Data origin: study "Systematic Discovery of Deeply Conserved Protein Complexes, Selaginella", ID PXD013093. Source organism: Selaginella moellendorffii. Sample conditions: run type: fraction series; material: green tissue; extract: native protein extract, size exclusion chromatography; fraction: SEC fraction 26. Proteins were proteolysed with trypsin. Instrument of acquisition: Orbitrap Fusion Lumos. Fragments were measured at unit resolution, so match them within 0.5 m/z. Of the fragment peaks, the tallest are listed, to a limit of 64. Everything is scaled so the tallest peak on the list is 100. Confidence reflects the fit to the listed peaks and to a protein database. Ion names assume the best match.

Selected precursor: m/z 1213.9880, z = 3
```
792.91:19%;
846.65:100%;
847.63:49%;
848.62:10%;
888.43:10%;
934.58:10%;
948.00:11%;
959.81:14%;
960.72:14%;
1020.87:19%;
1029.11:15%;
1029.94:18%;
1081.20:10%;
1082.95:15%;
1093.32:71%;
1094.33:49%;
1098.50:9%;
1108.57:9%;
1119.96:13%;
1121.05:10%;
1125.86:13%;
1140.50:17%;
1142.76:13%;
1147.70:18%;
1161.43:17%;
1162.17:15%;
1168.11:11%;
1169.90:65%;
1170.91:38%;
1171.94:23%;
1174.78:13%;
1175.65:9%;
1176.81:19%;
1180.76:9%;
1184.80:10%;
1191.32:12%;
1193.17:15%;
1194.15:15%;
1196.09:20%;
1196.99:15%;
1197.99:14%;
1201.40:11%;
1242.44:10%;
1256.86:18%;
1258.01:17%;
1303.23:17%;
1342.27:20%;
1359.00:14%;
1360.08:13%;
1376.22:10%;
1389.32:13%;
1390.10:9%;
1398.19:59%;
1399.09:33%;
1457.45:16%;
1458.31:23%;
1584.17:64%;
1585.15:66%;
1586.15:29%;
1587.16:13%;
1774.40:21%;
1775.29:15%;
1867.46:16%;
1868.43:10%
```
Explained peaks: y7 at 846.65, y8 at 959.81, y10 at 1169.90, y11 at 1256.86, y14 at 1584.17, y14^2 at 792.91, b10 at 1020.87, b11 at 1119.96, b25^2 at 1398.19, y7 13C at 847.63, b11 13C at 1121.05, y10 13C at 1170.91, y11 13C at 1258.01, y14 13C at 1585.15
Top candidate: GKPVPESVIIVQYIDEVW[Trp->Kynurenin]PETSPLLPQDAFLR 35% or none of these 65%
Measured neutral mass: 3638.942 Da